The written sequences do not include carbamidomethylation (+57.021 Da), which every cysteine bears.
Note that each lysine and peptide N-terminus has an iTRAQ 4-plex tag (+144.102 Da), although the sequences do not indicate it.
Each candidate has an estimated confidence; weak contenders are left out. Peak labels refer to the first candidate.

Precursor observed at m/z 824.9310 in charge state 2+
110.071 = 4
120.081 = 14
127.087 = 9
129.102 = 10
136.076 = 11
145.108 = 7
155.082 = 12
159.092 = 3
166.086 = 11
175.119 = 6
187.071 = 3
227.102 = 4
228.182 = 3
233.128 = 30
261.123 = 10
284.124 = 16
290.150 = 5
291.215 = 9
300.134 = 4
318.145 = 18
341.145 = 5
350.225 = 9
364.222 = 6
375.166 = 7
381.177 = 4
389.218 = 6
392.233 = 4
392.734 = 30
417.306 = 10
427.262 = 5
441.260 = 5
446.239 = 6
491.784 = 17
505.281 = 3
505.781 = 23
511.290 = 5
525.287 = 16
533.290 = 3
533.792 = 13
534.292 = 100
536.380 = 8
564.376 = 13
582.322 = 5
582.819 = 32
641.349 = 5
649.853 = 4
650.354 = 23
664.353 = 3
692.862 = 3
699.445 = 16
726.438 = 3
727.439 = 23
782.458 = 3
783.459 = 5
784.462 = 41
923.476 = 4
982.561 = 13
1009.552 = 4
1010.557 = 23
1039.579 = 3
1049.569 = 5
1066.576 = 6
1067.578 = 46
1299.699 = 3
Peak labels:
- y1 +F, 166.086
- b1 +K, 417.306
- b2 +F, 564.376
- b3 +Y, 727.439
- b4 +G, 784.462
- b6 +PE, 1010.557
- b6²⁺, 505.781
- b7 +G, 1067.578
- b7²⁺, 534.292
- b8²⁺ +P, 582.819
- b9²⁺ +Y, 664.353
- b10²⁺ +G, 692.862
- b7-H2O, 1049.569
- b7-H2O²⁺, 525.287
- a2, 536.380
- a3, 699.445
- a6, 982.561
- a7, 1039.579
- int. GP-CO, 127.087
- int. GP, 155.082
- int. EG, 187.071
- int. PE, 227.102
- int. PY-CO, 233.128
- int. PY, 261.123
- int. GPE, 284.124
- int. YGP, 318.145
- int. GPEG, 341.145
- int. GPYG, 375.166
- int. PEGP, 381.177
- imm(F), 120.081
- imm(Y), 136.076
- intact tag, 145.108
Possible identities:
1. KFYGPEGPYGVF 99%
Molecular formula: C76[13C]6H113N15[15N]2O19 | Monoisotopic mass: 1647.8541 Da | Error: -4.0 ppm | Explained intensity: 71% | Cleavages seen: 10 of 11 | Measured neutral mass: 1647.847 Da

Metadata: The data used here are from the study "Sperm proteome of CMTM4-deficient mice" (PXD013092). Sampled organism(s): Mus musculus. Experimental condition: material: sperm; itraq mix: Cmtm4 knockout and wild type. Digestion protease: trypsin. Run on Q Exactive.